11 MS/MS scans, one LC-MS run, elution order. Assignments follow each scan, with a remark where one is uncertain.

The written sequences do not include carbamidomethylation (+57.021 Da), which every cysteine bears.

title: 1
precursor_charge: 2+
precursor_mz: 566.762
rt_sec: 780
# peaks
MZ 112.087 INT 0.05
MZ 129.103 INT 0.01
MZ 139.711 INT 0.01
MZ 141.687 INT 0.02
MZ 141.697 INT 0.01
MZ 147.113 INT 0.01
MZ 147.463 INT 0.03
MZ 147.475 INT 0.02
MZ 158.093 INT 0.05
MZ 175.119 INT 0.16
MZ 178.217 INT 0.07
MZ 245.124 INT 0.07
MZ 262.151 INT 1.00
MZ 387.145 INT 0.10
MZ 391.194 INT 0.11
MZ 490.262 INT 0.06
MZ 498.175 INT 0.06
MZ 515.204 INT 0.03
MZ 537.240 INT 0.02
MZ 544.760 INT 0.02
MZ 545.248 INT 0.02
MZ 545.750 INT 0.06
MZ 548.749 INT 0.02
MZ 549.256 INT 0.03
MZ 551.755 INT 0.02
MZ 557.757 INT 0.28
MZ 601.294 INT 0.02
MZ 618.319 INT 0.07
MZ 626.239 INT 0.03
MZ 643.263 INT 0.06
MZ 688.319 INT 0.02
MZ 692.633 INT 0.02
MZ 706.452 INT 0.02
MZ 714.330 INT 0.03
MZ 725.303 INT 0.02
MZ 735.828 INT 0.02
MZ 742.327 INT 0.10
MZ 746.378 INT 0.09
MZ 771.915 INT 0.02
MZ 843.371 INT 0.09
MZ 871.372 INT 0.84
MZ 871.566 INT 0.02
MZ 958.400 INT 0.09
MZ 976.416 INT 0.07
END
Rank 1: unidentified

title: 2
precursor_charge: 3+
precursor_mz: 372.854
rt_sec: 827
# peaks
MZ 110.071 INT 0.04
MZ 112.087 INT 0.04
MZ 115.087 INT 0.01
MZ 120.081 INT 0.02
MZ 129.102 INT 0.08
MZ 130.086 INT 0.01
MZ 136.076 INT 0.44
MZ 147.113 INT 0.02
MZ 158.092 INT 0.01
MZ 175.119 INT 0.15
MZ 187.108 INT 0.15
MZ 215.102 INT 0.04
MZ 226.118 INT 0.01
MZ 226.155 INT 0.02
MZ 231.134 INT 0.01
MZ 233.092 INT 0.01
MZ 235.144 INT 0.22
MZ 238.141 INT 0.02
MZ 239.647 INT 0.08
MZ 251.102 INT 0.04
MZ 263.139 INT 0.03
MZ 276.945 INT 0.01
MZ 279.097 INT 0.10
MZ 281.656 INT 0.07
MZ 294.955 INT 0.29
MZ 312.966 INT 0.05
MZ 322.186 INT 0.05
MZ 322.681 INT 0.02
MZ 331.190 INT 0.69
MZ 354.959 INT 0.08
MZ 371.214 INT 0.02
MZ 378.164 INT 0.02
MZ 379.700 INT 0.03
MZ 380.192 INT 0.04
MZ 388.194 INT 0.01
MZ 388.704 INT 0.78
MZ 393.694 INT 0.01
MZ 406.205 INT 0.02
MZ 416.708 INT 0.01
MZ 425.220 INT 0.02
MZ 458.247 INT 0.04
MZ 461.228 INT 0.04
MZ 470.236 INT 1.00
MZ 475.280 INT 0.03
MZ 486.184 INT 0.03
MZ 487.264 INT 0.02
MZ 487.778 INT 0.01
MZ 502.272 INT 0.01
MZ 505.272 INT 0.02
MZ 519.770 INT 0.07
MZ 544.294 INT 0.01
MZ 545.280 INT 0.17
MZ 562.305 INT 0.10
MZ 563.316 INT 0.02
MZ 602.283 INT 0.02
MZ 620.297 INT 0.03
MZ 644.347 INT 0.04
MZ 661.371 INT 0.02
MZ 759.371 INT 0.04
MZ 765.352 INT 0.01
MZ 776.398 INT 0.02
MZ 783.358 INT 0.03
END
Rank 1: not identified

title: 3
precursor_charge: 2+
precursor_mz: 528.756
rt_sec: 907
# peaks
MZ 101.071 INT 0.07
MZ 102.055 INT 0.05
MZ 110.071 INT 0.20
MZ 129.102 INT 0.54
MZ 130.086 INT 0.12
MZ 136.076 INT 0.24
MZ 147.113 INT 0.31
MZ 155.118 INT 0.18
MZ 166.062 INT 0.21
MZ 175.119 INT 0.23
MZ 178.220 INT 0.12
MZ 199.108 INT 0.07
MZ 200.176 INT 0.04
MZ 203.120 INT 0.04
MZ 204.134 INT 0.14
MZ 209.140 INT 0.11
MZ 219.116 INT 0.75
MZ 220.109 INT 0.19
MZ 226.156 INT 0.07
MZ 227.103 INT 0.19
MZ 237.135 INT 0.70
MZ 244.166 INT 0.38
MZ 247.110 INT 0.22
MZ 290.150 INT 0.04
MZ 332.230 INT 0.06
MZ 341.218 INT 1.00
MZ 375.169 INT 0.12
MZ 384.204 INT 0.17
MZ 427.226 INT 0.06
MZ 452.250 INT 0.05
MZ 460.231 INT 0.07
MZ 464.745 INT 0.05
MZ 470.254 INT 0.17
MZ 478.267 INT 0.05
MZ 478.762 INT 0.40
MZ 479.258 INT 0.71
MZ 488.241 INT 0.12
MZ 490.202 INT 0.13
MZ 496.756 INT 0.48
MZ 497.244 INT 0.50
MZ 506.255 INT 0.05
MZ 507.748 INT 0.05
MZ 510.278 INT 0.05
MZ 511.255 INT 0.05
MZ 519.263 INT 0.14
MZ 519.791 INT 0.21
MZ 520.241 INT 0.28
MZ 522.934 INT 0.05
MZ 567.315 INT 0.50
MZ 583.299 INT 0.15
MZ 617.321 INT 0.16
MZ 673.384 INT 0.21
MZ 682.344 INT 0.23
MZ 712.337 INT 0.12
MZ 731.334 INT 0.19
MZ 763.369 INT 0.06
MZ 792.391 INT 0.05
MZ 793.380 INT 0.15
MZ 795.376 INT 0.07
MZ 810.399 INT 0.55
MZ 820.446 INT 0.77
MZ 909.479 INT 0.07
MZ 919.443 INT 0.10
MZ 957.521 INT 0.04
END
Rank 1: M(+15.99)VQDPEPPK, firm, 99%
Modifications: oxidation on M1
Elemental formula: C45H73N11O16S
Cleavages seen: 8 of 8
Peak assignments: imm(Q) (101.071) | imm(E) (102.055) | y1-18 (129.102) | y1-17 (130.086) | y1 (147.113) | a2 (219.116) | y2-18 (226.156) | y2 (244.166) | b2 (247.110) | y3 (341.218) | b3 (375.169) | y4-18 (452.250) | y4 (470.254) | b4 (490.202) | prec-64^2 (496.756) | prec-17^2 (520.241) | y5 (567.315) | y6 (682.344) | y7-18 (792.391) | y7-17 (793.380) | y7 (810.399) | y8 (909.479)

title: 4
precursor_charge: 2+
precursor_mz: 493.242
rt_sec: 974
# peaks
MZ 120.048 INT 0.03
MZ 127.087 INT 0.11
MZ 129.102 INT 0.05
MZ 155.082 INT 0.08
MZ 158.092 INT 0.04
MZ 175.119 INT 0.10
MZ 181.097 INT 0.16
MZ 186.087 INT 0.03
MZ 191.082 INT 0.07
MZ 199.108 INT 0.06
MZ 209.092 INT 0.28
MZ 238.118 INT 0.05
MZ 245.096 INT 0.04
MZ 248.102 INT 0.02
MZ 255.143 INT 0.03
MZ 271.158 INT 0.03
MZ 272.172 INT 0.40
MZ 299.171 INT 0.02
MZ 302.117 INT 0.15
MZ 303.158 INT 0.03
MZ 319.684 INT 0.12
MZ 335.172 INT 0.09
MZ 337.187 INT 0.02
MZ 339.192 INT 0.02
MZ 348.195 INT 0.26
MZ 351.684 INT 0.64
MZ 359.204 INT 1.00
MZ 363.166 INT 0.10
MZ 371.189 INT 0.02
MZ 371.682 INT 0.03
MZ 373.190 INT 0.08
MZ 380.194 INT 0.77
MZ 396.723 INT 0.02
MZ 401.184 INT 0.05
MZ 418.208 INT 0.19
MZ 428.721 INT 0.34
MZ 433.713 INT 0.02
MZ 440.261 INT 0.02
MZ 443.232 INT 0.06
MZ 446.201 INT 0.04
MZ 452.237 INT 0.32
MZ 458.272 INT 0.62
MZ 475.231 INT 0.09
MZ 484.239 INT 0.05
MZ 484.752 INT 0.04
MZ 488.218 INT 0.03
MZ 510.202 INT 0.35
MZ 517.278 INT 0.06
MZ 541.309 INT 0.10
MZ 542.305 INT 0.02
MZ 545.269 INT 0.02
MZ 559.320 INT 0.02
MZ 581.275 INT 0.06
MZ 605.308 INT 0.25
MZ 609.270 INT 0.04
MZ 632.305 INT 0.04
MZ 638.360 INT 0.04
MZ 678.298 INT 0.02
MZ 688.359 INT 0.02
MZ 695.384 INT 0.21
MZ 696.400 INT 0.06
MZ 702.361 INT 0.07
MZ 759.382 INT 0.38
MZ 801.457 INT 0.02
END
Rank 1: EPGPM(+15.99)VSPR, firm, 99%
Modifications: oxidation on M5
Elemental formula: C41H68N12O14S
Cleavages seen: 8 of 8
Peak assignments: int. PG-28 (127.087) | int. PG (155.082) | y1-17 (158.092) | y1 (175.119) | a2 (199.108) | b2-18 (209.092) | int. PM(+15.99) (245.096) | y2-17 (255.143) | y5-64^2 (271.158) | y2 (272.172) | int. GPM(+15.99) (302.117) | y5^2 (303.158) | y6-64^2 (319.684) | y7-64^2 (348.195) | y6^2 (351.684) | y3 (359.204) | b4-18 (363.166) | y7-18^2 (371.189) | y7-17^2 (371.682) | y7^2 (380.194) | y8-64^2 (396.723) | int. GPM(+15.99)V (401.184) | y8^2 (428.721) | y4-18 (440.261) | y4 (458.272) | prec-18^2 (484.239) | b5-18 (510.202) | y5-64 (541.309) | y5-64 13C (542.305) | y5 (605.308) | b6-18 (609.270) | y6-64 (638.360) | y7-64 (695.384) | y6 (702.361) | y7 (759.382)

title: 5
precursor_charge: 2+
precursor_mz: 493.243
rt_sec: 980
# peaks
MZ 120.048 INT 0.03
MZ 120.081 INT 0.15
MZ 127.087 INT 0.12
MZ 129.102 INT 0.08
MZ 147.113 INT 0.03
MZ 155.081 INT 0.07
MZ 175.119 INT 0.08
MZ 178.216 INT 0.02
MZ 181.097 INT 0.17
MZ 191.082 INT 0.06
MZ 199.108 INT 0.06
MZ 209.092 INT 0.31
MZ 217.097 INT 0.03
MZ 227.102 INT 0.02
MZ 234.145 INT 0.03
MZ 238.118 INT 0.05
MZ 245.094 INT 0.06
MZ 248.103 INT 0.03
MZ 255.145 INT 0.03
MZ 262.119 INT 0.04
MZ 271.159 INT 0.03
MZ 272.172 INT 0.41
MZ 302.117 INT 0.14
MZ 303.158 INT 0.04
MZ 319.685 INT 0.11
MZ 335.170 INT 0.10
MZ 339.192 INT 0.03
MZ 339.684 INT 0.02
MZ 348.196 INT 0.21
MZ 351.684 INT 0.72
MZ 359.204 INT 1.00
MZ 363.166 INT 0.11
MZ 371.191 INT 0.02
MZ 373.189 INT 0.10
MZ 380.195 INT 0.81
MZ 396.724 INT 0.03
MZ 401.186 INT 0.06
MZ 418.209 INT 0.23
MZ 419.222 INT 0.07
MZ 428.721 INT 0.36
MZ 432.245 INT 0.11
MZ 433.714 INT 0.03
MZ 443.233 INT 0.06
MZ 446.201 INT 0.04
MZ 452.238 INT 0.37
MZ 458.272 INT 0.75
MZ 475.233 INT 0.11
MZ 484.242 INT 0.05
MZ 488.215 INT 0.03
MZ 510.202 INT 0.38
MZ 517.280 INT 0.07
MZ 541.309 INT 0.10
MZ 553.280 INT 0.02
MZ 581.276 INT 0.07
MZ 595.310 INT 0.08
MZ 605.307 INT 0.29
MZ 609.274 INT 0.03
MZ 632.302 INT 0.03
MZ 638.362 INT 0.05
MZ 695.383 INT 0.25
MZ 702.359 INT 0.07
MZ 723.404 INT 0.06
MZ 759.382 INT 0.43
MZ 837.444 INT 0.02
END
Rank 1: EPGPM(+15.99)VSPR, firm, 99%
Modifications: oxidation on M5
Elemental formula: C41H68N12O14S
Cleavages seen: 8 of 8
Peak assignments: int. PG-28 (127.087) | int. PG (155.081) | y1 (175.119) | a2 (199.108) | b2-18 (209.092) | int. PM(+15.99)-28 (217.097) | b2 (227.102) | int. PM(+15.99) (245.094) | y2-17 (255.145) | y5-64^2 (271.159) | y2 (272.172) | int. GPM(+15.99) (302.117) | y5^2 (303.158) | y6-64^2 (319.685) | y7-64^2 (348.196) | y6^2 (351.684) | y3 (359.204) | b4-18 (363.166) | y7-18^2 (371.191) | y7^2 (380.195) | y8-64^2 (396.724) | int. GPM(+15.99)V (401.186) | y8^2 (428.721) | y4 (458.272) | b5-18 (510.202) | y5-64 (541.309) | y5 (605.307) | b6-18 (609.274) | y6-64 (638.362) | y7-64 (695.383) | y6 (702.359) | y7 (759.382)

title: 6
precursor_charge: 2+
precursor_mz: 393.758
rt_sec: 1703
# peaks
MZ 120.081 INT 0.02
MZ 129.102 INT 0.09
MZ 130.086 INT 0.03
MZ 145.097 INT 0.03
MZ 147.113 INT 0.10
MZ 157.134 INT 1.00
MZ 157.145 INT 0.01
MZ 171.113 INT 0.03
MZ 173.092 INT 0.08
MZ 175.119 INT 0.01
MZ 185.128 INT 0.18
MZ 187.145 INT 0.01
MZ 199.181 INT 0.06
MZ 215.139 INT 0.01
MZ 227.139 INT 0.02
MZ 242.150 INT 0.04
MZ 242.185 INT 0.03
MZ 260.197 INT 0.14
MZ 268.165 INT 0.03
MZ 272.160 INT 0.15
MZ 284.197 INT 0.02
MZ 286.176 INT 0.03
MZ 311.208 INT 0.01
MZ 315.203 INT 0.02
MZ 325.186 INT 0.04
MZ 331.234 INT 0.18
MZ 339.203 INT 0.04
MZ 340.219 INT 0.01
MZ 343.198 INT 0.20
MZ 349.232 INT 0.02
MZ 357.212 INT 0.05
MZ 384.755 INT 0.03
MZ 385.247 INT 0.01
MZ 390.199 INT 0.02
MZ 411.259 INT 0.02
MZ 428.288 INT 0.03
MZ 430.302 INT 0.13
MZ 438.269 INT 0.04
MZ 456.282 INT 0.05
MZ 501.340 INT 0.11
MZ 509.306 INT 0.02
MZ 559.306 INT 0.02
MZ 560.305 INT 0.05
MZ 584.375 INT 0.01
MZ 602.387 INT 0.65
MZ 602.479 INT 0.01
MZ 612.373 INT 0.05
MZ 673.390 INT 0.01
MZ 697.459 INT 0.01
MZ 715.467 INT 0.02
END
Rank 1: AITAVALK, good, 90%; alternatively ALTAVALK, speculative, 5%
Modifications: none
Elemental formula: C36H67N9O10
Cleavages seen: 7 of 7
Peak assignments for the leading candidate: y1-18 (129.102) | y1-17 (130.086) | int. TA-28 (145.097) | y1 (147.113) | a2 (157.134) | int. AV (171.113) | int. TA (173.092) | b2 (185.128) | int. IT-28 (187.145) | int. IT (215.139) | int. AVA (242.150) | y2-18 (242.185) | y2 (260.197) | b3-18 (268.165) | int. TAV (272.160) | int. VAL (284.197) | b3 (286.176) | y3 (331.234) | b4-18 (339.203) | int. TAVA (343.198) | y7-18^2 (349.232) | b4 (357.212) | prec-18^2 (384.755) | prec-17^2 (385.247) | a5 (428.288) | y4 (430.302) | b5-18 (438.269) | b5 (456.282) | y5 (501.340) | b6-18 (509.306) | y6-18 (584.375) | y6 (602.387) | y7-18 (697.459) | y7 (715.467)

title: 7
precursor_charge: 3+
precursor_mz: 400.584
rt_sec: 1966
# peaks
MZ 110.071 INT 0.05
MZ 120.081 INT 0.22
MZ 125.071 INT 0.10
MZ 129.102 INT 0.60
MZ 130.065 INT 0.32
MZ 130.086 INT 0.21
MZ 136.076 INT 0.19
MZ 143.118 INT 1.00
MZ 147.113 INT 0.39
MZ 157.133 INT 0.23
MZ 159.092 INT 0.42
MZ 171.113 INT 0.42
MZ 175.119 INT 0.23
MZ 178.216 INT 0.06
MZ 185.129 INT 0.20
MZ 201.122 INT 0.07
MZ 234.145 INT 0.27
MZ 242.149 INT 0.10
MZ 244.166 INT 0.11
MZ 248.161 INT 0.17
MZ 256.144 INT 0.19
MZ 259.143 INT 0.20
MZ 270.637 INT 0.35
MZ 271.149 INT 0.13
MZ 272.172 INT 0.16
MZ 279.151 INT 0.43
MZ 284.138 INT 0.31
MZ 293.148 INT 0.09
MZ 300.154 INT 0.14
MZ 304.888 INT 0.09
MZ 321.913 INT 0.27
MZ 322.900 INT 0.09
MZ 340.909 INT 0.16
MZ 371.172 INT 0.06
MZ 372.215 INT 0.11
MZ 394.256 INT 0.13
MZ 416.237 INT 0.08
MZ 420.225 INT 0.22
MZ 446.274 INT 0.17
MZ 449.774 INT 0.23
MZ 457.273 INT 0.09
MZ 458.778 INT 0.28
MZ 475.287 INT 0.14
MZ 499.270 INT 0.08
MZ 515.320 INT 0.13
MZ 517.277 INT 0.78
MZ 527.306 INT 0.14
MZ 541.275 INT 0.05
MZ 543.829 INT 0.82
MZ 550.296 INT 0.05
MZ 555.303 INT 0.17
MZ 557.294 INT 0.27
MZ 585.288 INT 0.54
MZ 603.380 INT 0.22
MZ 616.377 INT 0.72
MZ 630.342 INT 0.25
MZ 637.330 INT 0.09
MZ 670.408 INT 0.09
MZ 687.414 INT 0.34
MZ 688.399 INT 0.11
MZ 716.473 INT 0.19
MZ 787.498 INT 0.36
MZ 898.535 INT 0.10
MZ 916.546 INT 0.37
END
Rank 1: IGIEALKQVTK, firm, 99%
Modifications: none
Elemental formula: C54H98N14O16
Cleavages seen: 9 of 10
Peak assignments: y1-18 (129.102) | y1-17 (130.086) | a2 (143.118) | y1 (147.113) | b2 (171.113) | y2 (248.161) | int. GIE (300.154) | y7^2 (394.256) | y8-18^2 (449.774) | y4-18 (457.273) | y8^2 (458.778) | y4 (475.287) | y9^2 (515.320) | y10^2 (543.829) | y5 (603.380) | y6 (716.473) | y7 (787.498) | y8-18 (898.535) | y8 (916.546)

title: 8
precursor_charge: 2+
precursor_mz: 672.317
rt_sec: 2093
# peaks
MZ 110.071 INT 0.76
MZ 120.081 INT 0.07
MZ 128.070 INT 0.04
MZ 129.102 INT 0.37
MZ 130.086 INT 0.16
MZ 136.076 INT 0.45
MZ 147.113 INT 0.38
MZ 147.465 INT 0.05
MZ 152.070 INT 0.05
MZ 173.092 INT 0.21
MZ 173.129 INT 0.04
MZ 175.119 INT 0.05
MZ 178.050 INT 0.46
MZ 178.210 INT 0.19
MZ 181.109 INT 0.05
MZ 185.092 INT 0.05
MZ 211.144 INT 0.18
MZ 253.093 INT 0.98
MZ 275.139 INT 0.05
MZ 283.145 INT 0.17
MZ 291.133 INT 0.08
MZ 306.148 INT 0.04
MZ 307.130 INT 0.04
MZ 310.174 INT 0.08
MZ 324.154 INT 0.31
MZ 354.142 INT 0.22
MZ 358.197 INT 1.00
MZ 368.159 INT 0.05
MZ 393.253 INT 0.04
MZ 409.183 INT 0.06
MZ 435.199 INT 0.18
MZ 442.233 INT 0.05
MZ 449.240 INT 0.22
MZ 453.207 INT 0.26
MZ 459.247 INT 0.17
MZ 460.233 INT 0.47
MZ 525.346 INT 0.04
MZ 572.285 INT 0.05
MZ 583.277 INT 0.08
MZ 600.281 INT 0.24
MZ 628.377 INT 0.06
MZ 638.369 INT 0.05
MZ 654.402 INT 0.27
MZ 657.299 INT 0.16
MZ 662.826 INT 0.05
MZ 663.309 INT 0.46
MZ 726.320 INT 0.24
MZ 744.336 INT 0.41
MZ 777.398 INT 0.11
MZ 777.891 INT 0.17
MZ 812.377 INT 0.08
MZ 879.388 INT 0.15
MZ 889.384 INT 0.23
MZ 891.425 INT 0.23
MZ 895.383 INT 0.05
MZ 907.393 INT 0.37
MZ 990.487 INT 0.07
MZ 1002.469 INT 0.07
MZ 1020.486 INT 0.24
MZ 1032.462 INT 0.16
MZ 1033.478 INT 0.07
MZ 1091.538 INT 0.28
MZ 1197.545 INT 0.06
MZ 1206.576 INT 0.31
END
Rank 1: DHAEM(+15.99)QAVIDAK, fair, 70%
Peak assignments: imm(H) (110.071) | y1-18 (129.102) | y1-17 (130.086) | y1 (147.113) | b2 (253.093) | prec-18^2 (663.309) | y8 (891.425) | y9-18 (1002.469) | y9 (1020.486) | y10 (1091.538) | b11 (1197.545)

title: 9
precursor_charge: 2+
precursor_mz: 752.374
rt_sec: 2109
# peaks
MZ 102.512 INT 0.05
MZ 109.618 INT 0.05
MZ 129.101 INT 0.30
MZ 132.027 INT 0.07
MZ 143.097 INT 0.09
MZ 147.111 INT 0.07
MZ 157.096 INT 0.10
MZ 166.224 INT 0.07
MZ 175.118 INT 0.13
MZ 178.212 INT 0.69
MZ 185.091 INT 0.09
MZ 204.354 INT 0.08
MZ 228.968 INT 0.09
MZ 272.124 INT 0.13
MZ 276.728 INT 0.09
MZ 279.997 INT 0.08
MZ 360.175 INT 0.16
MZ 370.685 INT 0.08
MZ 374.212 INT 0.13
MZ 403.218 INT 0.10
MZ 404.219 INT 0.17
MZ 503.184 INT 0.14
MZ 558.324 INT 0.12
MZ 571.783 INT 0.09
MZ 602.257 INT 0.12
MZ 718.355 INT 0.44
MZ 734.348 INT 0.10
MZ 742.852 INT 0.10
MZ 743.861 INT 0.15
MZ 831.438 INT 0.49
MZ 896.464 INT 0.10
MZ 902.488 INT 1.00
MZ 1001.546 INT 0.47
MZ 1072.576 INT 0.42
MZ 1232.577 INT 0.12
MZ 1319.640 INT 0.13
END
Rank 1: SPSCAVALCAIAQR, firm, 99%
Modifications: only the fixed ones
Elemental formula: C61H106N20O20S2
Cleavages seen: 10 of 13
Peak assignments: a2 (157.096) | y1 (175.118) | b2 (185.091) | b3 (272.124) | y3 (374.212) | b5 (503.184) | y5 (558.324) | b6 (602.257) | y6 (718.355) | prec-17^2 (743.861) | y7 (831.438) | y8 (902.488) | y9 (1001.546) | y10 (1072.576) | y11 (1232.577) | y12 (1319.640)

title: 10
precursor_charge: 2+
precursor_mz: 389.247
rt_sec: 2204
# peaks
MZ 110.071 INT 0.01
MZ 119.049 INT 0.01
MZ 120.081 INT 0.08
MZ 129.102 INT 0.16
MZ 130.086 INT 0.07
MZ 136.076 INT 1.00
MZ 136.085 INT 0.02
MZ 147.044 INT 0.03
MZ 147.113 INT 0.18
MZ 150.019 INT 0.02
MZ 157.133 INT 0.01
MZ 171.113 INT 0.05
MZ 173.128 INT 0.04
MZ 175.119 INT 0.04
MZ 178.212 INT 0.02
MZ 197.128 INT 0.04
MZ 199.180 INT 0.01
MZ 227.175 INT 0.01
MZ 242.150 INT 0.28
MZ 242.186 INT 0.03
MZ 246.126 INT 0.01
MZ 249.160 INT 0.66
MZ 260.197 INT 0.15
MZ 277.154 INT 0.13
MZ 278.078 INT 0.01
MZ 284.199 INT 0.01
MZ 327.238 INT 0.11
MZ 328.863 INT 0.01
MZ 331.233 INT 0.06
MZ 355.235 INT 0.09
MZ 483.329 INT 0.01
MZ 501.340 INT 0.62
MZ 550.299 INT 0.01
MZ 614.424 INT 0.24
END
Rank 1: unknown

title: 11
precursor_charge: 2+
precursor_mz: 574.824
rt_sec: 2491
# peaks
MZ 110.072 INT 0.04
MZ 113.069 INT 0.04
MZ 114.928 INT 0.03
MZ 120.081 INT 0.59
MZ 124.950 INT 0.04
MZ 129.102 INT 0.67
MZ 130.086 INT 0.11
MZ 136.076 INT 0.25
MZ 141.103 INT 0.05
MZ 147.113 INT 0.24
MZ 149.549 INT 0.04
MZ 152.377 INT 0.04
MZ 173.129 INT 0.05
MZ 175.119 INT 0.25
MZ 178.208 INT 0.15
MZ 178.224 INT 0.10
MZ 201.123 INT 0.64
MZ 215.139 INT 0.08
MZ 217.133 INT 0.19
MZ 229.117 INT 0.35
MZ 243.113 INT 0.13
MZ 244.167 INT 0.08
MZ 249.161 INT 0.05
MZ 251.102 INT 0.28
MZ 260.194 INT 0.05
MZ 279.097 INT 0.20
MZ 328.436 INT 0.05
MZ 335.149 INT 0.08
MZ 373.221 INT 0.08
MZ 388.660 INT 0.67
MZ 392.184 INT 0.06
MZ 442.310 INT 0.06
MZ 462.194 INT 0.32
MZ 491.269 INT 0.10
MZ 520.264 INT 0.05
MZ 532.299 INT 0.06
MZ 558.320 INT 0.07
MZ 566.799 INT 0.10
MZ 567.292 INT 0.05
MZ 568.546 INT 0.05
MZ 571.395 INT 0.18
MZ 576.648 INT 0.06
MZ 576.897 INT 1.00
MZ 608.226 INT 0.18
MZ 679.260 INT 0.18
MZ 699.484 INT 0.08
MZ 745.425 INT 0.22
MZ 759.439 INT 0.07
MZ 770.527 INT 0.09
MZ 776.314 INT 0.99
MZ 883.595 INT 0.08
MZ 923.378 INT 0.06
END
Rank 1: not identified

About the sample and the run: Recorded for this sample: run type: standard; material: synthetic tryptic peptide pool. The instrument was Orbitrap Fusion ETD, and the fragmentation method was HCD. Origin: chemical peptide synthesis.